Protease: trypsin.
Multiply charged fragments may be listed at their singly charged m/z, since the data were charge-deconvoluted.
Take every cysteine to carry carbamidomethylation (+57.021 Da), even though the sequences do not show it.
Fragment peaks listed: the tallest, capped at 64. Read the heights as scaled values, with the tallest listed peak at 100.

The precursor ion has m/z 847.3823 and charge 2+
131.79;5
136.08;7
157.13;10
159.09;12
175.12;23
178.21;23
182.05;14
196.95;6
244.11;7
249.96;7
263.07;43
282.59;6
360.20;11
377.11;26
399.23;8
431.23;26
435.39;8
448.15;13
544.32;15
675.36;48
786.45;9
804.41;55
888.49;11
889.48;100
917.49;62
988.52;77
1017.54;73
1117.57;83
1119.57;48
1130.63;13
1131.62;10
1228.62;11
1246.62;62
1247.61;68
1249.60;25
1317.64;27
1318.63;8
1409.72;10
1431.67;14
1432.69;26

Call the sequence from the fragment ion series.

With a charge of 2+, the precursor at m/z 847.3823 amounts to 1692.750 Da as a neutral molecule.

The y ions, taken from the C-terminus, build up from water plus a proton (19.018):
y1 175.12: +156.10 = R
y3 360.20: +185.08 = a gap, perhaps A + N, or G + Q
y4 431.23: +71.03 = A
y5 544.32: +113.09 = L/I
y6 675.36: +131.04 = M
y7 804.41: +129.05 = E
y8 917.49: +113.08 = L/I
y9 988.52: +71.03 = A
y10 1117.57: +129.05 = E
y11 1246.62: +129.05 = E
y12 1317.64: +71.02 = A
y13 1431.67: +114.03 = N
What is left from the last y ion to MH+: 262.09 = a gap, perhaps D + F, or M + M

From a start of one proton (1.007), the b ions read from the N-terminal end:
b2 263.07: +262.06 = a gap, perhaps D + M(+15.99), or M + M
b3 377.11: +114.04 = N
b4 448.15: +71.04 = A

From these steps alone: (262.06 Da)NAEEALEMLA(185.08 Da)R. Read L as L or I.

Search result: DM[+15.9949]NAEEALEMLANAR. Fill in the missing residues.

262.06 Da is DM[+15.9949], whose residues add up to 262.062.
185.08 Da is NA, whose residues add up to 185.080.
Its calculated mass is 1692.745 Da, and the precursor gives 1692.750.

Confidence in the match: 0.99
Fragment assignments:
m/z 175.12: y(1)
m/z 263.07: b(2)
m/z 360.20: y(3)
m/z 377.11: b(3)
m/z 431.23: y(4)
m/z 448.15: b(4)
m/z 544.32: y(5)
m/z 675.36: y(6)
m/z 804.41: y(7)
m/z 917.49: y(8)
m/z 988.52: y(9)
m/z 1117.57: y(10)
m/z 1228.62: y(11)-18
m/z 1246.62: y(11)
m/z 1317.64: y(12)
m/z 1431.67: y(13)